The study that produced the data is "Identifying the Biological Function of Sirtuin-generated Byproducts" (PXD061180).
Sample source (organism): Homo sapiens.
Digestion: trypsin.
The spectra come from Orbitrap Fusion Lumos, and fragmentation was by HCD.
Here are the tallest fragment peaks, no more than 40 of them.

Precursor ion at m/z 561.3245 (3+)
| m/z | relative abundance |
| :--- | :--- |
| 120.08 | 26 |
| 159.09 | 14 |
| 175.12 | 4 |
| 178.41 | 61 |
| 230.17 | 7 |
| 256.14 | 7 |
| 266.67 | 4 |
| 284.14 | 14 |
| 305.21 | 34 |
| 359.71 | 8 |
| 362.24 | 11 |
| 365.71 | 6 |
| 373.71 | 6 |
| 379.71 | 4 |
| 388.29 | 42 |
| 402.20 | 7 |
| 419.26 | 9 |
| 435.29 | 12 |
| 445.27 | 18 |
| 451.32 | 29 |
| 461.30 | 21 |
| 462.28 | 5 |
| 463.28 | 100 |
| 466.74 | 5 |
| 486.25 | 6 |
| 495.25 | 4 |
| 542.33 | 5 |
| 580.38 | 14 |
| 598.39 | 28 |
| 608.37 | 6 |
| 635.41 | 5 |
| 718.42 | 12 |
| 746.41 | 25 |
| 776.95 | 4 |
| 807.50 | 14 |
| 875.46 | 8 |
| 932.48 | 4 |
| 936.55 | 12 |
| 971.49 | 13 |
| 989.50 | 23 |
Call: not identified